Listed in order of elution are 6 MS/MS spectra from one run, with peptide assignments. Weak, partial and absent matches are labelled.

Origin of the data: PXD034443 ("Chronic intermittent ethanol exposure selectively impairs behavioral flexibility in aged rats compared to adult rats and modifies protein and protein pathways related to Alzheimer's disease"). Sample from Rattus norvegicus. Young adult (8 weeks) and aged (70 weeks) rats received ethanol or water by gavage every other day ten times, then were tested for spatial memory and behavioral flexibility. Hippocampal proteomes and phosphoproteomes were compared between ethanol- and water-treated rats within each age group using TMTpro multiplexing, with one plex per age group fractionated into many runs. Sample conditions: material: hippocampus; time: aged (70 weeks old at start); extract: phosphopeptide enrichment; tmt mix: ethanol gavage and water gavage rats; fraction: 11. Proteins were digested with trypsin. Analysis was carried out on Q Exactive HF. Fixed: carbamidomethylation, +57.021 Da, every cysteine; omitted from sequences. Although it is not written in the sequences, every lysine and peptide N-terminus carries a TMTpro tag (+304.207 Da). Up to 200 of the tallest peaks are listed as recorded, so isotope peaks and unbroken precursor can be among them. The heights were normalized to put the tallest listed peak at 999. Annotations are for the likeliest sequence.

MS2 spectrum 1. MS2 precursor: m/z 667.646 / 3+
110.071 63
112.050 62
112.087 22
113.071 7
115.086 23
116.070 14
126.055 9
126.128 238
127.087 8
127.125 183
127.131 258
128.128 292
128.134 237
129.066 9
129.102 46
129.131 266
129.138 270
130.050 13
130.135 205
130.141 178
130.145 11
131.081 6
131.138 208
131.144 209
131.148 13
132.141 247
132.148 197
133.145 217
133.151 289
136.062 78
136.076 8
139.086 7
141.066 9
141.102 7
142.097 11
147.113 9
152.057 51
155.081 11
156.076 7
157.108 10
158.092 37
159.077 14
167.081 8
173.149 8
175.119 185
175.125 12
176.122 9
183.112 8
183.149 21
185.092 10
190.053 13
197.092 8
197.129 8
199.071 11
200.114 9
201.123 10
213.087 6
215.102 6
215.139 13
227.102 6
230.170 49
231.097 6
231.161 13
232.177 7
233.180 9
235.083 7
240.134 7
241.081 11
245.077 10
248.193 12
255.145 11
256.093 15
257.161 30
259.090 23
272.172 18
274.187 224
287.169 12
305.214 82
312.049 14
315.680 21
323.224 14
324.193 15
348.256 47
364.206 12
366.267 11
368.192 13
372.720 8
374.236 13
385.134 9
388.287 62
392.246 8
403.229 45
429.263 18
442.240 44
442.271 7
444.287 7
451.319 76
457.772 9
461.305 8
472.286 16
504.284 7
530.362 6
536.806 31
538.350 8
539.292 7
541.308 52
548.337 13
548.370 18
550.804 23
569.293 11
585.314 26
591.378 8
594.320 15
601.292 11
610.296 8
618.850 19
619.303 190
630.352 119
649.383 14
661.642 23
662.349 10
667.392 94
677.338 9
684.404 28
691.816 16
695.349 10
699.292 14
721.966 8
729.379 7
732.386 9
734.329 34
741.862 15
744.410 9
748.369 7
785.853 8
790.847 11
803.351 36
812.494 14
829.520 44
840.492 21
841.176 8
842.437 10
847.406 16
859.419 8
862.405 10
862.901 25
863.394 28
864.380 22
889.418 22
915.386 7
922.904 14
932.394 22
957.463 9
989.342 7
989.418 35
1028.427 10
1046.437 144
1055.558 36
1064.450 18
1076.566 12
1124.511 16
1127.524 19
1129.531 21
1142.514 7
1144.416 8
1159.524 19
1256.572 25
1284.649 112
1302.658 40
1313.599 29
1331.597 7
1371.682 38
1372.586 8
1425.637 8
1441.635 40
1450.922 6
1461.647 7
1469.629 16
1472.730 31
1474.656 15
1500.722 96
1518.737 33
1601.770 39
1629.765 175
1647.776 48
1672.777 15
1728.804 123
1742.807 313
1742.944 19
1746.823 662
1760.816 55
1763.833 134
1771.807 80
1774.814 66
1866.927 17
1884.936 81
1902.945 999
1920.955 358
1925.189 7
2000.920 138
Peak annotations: 175.119 is y1 +R, 274.187 is y2 +V, 403.229 is y3 +E, 619.303 is y5 +SE, 734.329 is y6 +D, 1144.416 is y10, 231.161 is b1++ +R, 324.193 is b3++ +EG, 372.720 is b4++ +P, 429.263 is b5++ +I, 457.772 is b6++ +G, 550.804 is b8++ +GE, 691.816 is b10++ +S(ph)D, 864.380 is b13++ +SEE, 157.108 is y1-H2O, 158.092 is y1-NH3, 257.161 is y2-NH3, 601.292 is y5-H2O, 803.351 is y7-H3PO4, 932.394 is y8-H3PO4, 989.418 is y9-H3PO4, 1046.437 is y10-H3PO4, 1159.524 is y11-H3PO4, 1256.572 is y12-H3PO4, 1313.599 is y13-H3PO4, 287.169 is b2-NH3++, 630.352 is b3-NH3, 315.680 is b3-NH3++, 364.206 is b4-NH3++, 840.492 is b5-NH3, 585.314 is b9-H3PO4++, 1284.649 is b10-H3PO4, 1371.682 is b11-H3PO4, 1500.722 is b12-H3PO4, 790.847 is b12-H2O++, 1629.765 is b13-H3PO4, 661.642 is p-H2O+++, 2000.920 is p, 112.087 is imm R-NH3, 305.214 is whole tag, 126.128 is reporter, 127.125 is reporter, 127.131 is reporter, 128.128 is reporter, 128.134 is reporter, 129.131 is reporter, 129.138 is reporter, 130.135 is reporter, 130.141 is reporter, 130.145 is reporter, 131.138 is reporter, 131.144 is reporter, 131.148 is reporter, 132.141 is reporter, 132.148 is reporter, 133.145 is reporter, 133.151 is reporter, 176.122 is y1 iso1
Ranked matches:
* REGPIGGES(ph)DSEEVR - 99%
PTMs: phosphorylation on S9
Molecular formula: C72[13C]7H131N22[15N]2O34P
Observed mass: 1999.916 Da
Residues the ladder does not order: E2-G3, G7-E8, S11-E12

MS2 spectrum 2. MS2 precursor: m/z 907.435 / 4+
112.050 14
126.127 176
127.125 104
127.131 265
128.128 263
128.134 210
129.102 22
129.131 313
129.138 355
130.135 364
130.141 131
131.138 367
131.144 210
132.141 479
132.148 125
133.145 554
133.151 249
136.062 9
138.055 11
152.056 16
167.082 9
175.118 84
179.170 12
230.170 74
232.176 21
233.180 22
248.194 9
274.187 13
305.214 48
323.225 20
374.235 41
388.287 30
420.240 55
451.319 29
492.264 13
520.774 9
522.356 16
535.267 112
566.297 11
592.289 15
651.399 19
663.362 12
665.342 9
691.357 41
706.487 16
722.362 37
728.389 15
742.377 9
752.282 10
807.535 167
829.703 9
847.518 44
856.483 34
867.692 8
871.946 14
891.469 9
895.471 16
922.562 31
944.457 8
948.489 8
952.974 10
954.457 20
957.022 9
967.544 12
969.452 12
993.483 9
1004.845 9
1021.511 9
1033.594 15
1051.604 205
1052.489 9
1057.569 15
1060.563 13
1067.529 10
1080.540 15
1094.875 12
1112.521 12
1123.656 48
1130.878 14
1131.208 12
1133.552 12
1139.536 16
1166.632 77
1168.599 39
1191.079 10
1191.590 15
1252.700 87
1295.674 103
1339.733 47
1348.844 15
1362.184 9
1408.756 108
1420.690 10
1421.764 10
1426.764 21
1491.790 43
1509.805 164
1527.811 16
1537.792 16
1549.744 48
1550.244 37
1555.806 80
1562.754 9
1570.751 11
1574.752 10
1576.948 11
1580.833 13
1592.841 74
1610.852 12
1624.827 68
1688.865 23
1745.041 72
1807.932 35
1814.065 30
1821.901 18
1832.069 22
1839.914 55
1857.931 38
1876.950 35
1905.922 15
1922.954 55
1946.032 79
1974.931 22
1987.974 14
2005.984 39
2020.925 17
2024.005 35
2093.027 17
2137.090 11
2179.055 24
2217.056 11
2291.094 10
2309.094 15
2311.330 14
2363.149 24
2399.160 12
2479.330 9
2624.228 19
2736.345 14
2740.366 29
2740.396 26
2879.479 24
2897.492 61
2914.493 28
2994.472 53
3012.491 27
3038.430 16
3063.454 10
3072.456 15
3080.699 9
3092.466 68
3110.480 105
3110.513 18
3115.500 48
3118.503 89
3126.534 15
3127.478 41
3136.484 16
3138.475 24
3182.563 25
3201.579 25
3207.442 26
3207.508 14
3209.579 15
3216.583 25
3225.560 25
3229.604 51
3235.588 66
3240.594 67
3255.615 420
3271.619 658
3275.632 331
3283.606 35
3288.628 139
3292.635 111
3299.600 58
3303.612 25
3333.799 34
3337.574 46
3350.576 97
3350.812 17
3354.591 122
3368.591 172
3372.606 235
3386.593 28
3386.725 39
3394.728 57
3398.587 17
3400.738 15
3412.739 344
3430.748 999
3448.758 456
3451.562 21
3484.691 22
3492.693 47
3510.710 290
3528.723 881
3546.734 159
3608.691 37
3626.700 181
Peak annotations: 175.118 is y1 +R, 274.187 is y2 +V, 706.487 is y3 +K, 807.535 is y4 +T, 922.562 is y5 +D, 1051.604 is y6 +E, 1166.632 is y7 +D, 1295.674 is y8 +E, 1408.756 is y9 +I, 1509.805 is y10 +T, 1905.922 is y13 +TNT(ph), 1033.594 is y6-H2O, 1491.790 is y10-H2O, 1592.841 is y11-H3PO4, 1807.932 is y13-H3PO4, 944.457 is y13-H2O++, 1974.931 is y14-H2O, 2024.005 is y15-H3PO4, 1052.489 is y15-H2O++, 3110.480 is y22-H3PO4, 3626.700 is p, 305.214 is whole tag, 126.127 is reporter, 127.125 is reporter, 127.131 is reporter, 128.128 is reporter, 128.134 is reporter, 129.131 is reporter, 129.138 is reporter, 130.135 is reporter, 130.141 is reporter, 131.138 is reporter, 131.144 is reporter, 132.141 is reporter, 132.148 is reporter, 133.145 is reporter, 133.151 is reporter
Ranked matches:
* NDGVKES(ph)SESTNT(ph)TIEDEDTKVR - 25%
* NDGVKESS(ph)ESTNT(ph)TIEDEDTKVR - 20%
* NDGVKESSES(ph)TNT(ph)TIEDEDTKVR - 10%
* NDGVKES(ph)SESTNTT(ph)IEDEDTKVR - 10%
* another sequence or form - 35%
Observed mass: 3625.711 Da

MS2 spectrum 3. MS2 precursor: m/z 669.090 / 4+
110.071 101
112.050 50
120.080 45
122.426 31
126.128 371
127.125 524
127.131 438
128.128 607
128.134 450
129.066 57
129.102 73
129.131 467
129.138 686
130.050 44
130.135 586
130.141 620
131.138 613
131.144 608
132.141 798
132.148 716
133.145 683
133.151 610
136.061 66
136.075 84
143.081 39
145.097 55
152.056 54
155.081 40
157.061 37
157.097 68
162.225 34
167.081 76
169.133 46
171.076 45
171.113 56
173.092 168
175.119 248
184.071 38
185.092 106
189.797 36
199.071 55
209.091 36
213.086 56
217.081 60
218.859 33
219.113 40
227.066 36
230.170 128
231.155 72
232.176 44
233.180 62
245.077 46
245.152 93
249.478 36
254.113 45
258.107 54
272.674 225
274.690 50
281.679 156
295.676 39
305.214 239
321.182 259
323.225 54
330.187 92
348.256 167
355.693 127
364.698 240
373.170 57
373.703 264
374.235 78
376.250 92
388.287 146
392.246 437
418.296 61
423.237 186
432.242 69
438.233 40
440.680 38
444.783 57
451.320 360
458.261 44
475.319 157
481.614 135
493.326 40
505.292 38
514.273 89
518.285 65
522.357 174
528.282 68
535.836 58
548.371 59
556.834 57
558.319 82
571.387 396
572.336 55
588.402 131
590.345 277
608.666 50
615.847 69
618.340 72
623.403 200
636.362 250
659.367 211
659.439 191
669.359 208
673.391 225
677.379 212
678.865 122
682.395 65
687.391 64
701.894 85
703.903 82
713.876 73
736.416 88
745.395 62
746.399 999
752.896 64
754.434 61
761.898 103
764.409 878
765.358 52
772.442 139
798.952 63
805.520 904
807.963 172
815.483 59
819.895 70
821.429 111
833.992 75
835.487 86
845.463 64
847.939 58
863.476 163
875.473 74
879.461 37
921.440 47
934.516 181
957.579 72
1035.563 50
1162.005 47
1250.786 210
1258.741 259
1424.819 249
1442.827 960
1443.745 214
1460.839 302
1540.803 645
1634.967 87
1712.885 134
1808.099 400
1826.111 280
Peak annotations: 175.119 is y1 +R, 805.520 is y4 +PTK, 819.895 is y11++, 392.246 is b1 +S, 590.345 is b3 +PT, 677.379 is b4 +S, 764.409 is b5 +S, 863.476 is b6 +V, 934.516 is b7 +A, 1035.563 is b8 +T, 444.783 is y5-H3PO4++, 528.282 is y6-H3PO4++, 678.865 is y9-H3PO4++, 1443.745 is y10-H3PO4, 1540.803 is y11-H3PO4, 821.429 is y12-H3PO4++, 1712.885 is y13-H3PO4, 572.336 is b3-H2O, 659.367 is b4-H2O, 746.399 is b5-H2O, 845.463 is b6-H2O, 736.416 is a5, 835.487 is a6, 373.170 is internal PTSS, 305.214 is whole tag, 126.128 is reporter, 127.125 is reporter, 127.131 is reporter, 128.128 is reporter, 128.134 is reporter, 129.131 is reporter, 129.138 is reporter, 130.135 is reporter, 130.141 is reporter, 131.138 is reporter, 131.144 is reporter, 132.141 is reporter, 132.148 is reporter, 133.145 is reporter, 133.151 is reporter
Ranked matches:
* SPTSSVATPSSTIS(ph)T(ph)PTKR - 95%
PTMs: phosphorylation on S14 and phosphorylation on T15
Molecular formula: C95[13C]14H189N25[15N]4O43P2
Observed mass: 2672.331 Da
Residues the ladder does not order: P2-T3, P9-T15, P16-K18

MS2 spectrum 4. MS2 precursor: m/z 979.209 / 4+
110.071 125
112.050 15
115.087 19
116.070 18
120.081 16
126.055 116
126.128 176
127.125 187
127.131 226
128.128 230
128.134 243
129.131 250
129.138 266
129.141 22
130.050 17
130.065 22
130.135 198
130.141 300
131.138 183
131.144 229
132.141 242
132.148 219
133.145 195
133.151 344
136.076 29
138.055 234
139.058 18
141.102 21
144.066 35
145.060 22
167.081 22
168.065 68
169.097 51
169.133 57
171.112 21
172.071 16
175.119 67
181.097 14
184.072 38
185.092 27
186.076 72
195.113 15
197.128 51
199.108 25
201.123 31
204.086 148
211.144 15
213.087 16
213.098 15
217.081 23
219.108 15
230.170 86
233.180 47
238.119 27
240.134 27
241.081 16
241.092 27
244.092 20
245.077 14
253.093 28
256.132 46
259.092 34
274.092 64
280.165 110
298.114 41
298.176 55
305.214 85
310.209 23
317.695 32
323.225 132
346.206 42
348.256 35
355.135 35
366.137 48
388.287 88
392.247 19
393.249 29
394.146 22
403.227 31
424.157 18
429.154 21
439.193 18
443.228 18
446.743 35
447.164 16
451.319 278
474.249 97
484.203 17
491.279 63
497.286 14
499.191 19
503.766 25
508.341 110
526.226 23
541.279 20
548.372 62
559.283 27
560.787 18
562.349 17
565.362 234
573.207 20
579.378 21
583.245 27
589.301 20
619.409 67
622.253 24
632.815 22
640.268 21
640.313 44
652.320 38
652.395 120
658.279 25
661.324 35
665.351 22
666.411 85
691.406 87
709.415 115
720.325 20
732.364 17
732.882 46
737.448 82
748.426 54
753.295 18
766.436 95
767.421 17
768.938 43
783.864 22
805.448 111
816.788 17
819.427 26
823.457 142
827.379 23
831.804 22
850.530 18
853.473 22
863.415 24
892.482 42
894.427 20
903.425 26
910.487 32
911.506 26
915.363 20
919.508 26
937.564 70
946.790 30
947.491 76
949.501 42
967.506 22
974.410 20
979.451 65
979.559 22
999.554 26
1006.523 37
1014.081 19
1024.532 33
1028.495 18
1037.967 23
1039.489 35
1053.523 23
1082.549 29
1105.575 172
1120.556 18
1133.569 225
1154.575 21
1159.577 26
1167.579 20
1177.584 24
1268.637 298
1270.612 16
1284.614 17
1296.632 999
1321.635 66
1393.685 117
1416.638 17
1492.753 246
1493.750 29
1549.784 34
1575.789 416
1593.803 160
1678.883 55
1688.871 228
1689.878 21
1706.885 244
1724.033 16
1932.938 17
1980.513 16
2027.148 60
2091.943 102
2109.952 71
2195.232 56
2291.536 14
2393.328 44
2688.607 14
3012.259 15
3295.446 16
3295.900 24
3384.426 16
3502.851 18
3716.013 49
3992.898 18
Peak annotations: 451.319 is y1 +K, 508.341 is y2 +G, 565.362 is y3 +G, 652.395 is y4 +S, 709.415 is y5 +G, 766.436 is y6 +G, 823.457 is y7 +G, 819.427 is b4, 947.491 is b5 +Q, 474.249 is b5++, 1133.569 is b6 +W, 1296.632 is b7 +Y, 1393.685 is b8 +P, 1492.753 is b9 +V, 1593.803 is b10 +T, 1706.885 is b11 +L, 317.695 is y4-H2O++, 691.406 is y5-H2O, 346.206 is y5-H2O++, 748.426 is y6-H2O, 805.448 is y7-H2O, 403.227 is y7-H2O++, 892.482 is y8-H3PO4, 446.743 is y8-H3PO4++, 949.501 is y9-H3PO4, 1006.523 is y10-H3PO4, 503.766 is y10-H3PO4++, 1120.556 is y12-H3PO4, 560.787 is y12-H3PO4++, 1177.584 is y13-H3PO4, 589.301 is y13-H3PO4++, 632.815 is y14-H3PO4++, 1321.635 is y15-H3PO4, 661.324 is y15-H3PO4++, 783.864 is y18-H3PO4++, 827.379 is y19-H3PO4++, 2109.952 is y25-H3PO4, 640.313 is b7-NH3++, 1575.789 is b10-H2O, 1688.871 is b11-H2O, 1105.575 is a6, 1268.637 is a7, 1678.883 is a11, 145.060 is internal GS, 169.133 is internal PV-CO, 171.112 is internal PT-CO, 172.071 is internal GGG, 181.097 is internal PT-H2O, 197.128 is internal PV, 199.108 is internal PT, 201.123 is internal VT, 211.144 is internal LP, 280.165 is internal PVT-H2O, 298.176 is internal PVT, 110.071 is imm H, 120.081 is imm F, 136.076 is imm Y, 305.214 is whole tag, 126.128 is reporter, 127.125 is reporter, 127.131 is reporter, 128.128 is reporter, 128.134 is reporter, 129.131 is reporter, 129.138 is reporter, 129.141 is reporter, 130.135 is reporter, 130.141 is reporter, 131.138 is reporter, 131.144 is reporter, 132.141 is reporter, 132.148 is reporter, 133.145 is reporter, 133.151 is reporter, 1493.750 is b9 iso1, 1689.878 is b11-H2O iso1
Ranked matches:
* HFTEQWYPVTLPTGSGGSGGMGSGGGGGS(ph)GGGSGGK - 55%
* HFTEQWYPVTLPTGSGGSGGMGSGGGGGSGGGS(ph)GGK - 30%
* HFTEQWYPVTLPTGSGGSGGMGS(ph)GGGGGSGGGSGGK - 15%
Observed mass: 3912.807 Da

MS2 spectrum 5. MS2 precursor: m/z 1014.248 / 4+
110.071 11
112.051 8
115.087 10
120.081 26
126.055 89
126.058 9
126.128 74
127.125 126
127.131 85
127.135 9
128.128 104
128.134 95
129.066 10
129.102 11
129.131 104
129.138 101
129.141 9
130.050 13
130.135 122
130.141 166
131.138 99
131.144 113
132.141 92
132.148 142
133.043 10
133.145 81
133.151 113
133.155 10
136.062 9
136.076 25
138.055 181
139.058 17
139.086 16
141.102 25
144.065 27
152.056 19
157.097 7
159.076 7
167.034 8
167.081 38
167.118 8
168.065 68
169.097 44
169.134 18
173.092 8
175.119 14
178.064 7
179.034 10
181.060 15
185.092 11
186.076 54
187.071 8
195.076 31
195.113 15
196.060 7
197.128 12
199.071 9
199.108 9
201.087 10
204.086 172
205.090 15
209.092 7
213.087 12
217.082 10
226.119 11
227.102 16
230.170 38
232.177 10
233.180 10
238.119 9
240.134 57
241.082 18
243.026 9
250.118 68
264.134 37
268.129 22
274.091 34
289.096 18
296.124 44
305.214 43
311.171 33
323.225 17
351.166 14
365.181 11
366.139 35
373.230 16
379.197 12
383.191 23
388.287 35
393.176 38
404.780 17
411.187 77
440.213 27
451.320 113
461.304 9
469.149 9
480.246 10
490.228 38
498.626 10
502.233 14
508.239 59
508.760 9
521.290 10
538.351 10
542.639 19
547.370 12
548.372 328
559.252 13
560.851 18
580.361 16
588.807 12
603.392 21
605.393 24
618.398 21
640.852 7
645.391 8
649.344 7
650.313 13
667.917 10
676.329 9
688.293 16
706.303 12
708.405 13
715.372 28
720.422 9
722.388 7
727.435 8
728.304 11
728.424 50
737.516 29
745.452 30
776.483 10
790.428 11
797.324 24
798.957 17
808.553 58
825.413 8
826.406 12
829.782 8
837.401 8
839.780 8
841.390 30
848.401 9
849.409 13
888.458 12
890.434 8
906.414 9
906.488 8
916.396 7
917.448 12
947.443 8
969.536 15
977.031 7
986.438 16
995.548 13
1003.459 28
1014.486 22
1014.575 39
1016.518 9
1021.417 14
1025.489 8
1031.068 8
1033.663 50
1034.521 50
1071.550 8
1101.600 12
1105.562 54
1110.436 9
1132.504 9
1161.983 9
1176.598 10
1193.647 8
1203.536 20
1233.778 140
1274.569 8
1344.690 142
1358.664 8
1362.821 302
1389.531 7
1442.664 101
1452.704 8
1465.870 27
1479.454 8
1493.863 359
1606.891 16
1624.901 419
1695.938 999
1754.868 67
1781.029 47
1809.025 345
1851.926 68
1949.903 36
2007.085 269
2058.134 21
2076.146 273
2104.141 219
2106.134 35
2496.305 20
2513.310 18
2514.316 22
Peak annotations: 451.320 is y1 +K, 548.372 is y2 +P, 715.372 is y3 +S(ph), 1003.459 is y5 +CQ, 502.233 is y5++, 1132.504 is y6 +E, 1203.536 is y7 +A, 1274.569 is y8 +A, 1442.664 is y10 +PA, 1949.903 is y15, 737.516 is b1 +K, 808.553 is b2 +A, 404.780 is b2++, 1033.663 is b4 +PQ, 560.851 is b5++ +S, 1233.778 is b6 +L, 1362.821 is b7 +E, 1493.863 is b8 +M, 1624.901 is b9 +M, 1695.938 is b10 +A, 1809.025 is b11 +I, 969.536 is b12++ +E, 745.452 is y4-H3PO4, 825.413 is y4-H2O, 826.406 is y4-NH3, 373.230 is y4-H3PO4++, 986.438 is y5-NH3, 1034.521 is y6-H3PO4, 1105.562 is y7-H3PO4, 1176.598 is y8-H3PO4, 588.807 is y8-H3PO4++, 1344.690 is y10-H3PO4, 1754.868 is y14-H3PO4, 1851.926 is y15-H3PO4, 1606.891 is b9-H2O, 2007.085 is b13-H3PO4, 2104.141 is b14-H3PO4, 1465.870 is a8, 1781.029 is a11, 141.102 is internal AP-CO, 157.097 is internal PS-CO, 167.081 is internal PS-H2O, 167.118 is internal PP-CO, 169.097 is internal AP, 173.092 is internal AE-CO, 185.092 is internal PS, 195.113 is internal PP, 199.071 is internal SE-H2O, 199.108 is internal EP-CO, 201.087 is internal AE, 209.092 is internal EP-H2O, 217.082 is internal SE, 226.119 is internal PQ, 227.102 is internal EP, 240.134 is internal PAA, 289.096 is internal CQ, 311.171 is internal PAAA, 379.197 is internal PPPS, 411.187 is internal PPSE, 440.213 is internal PAAAE, 508.239 is internal PPPSE, 133.043 is imm C(cam), 305.214 is whole tag, 126.128 is reporter, 127.125 is reporter, 127.131 is reporter, 127.135 is reporter, 128.128 is reporter, 128.134 is reporter, 129.131 is reporter, 129.138 is reporter, 129.141 is reporter, 130.135 is reporter, 130.141 is reporter, 131.138 is reporter, 131.144 is reporter, 132.141 is reporter, 132.148 is reporter, 133.145 is reporter, 133.151 is reporter, 133.155 is reporter
Ranked matches:
* KAPQSLEMMAIES(ph)PPPSEPAAAECQS(ph)PK - 99%
PTMs: phosphorylation on S13 and phosphorylation on S26
Molecular formula: C150[13C]21H282N36[15N]6O59P2S3
Observed mass: 4052.963 Da
Residues the ladder does not order: P3-Q4, P14-E18, P19-A20, C24-Q25

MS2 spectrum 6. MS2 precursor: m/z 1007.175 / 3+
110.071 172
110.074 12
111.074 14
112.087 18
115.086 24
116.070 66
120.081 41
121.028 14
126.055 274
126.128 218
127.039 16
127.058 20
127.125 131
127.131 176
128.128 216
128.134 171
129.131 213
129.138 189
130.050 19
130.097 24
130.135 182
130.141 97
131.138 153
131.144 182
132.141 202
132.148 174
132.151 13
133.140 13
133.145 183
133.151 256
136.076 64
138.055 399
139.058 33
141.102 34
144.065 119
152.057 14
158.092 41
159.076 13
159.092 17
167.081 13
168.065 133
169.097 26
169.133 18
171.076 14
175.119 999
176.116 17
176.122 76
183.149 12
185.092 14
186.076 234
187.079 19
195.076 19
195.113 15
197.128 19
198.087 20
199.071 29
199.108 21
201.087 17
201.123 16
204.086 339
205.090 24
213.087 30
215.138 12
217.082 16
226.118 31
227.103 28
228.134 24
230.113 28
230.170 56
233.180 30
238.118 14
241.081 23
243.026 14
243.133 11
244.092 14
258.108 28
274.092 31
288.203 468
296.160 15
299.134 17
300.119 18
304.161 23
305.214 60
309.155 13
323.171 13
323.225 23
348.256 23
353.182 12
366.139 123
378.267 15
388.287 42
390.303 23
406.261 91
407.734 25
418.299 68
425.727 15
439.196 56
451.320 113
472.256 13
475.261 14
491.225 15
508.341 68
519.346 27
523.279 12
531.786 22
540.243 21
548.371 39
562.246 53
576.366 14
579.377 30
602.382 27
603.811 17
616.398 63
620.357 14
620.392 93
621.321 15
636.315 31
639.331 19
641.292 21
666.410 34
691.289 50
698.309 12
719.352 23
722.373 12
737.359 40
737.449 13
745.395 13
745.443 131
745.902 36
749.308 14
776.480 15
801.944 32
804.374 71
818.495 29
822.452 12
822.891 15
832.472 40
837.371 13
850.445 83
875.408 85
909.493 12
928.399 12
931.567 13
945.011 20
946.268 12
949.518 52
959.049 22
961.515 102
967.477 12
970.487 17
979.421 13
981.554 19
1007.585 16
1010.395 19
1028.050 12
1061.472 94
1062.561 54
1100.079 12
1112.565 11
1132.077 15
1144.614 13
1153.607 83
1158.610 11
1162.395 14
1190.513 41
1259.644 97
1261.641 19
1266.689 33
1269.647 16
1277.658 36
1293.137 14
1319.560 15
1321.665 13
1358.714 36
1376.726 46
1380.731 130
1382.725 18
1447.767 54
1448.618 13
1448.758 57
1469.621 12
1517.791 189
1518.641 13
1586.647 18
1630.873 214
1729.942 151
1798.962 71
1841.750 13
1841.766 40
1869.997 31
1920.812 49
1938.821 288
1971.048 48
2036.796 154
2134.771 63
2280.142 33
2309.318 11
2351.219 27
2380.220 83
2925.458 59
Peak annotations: 175.119 is y1 +R, 288.203 is y2 +L, 418.299 is b1 +L, 519.346 is b2 +T, 620.392 is b3 +T, 818.495 is b5 +PT, 981.554 is b6 +Y, 1153.607 is b8 +GD, 1266.689 is b9 +L, 1380.731 is b10 +N, 1517.791 is b11 +H, 1630.873 is b12 +L, 1729.942 is b13 +V, 158.092 is y1-NH3, 602.382 is b3-H2O, 1798.962 is b14-H3PO4, 1869.997 is b15-H3PO4, 1971.048 is b16-H3PO4, 390.303 is a1, 110.071 is imm H, 112.087 is imm R-NH3, 136.076 is imm Y, 305.214 is whole tag, 126.128 is reporter, 127.125 is reporter, 127.131 is reporter, 128.128 is reporter, 128.134 is reporter, 129.131 is reporter, 129.138 is reporter, 130.135 is reporter, 130.141 is reporter, 131.138 is reporter, 131.144 is reporter, 132.141 is reporter, 132.148 is reporter, 132.151 is reporter, 133.140 is reporter, 133.145 is reporter, 133.151 is reporter, 111.074 is imm H iso1, 176.122 is y1 iso1
Ranked matches:
* LTTPTYGDLNHLVS(ph)ATMSGVTTSLR - 55%
* LTTPTYGDLNHLVSAT(ph)MSGVTTSLR - 15%
* LTTPTYGDLNHLVSATMS(ph)GVTTSLR - 15%
Observed mass: 3018.503 Da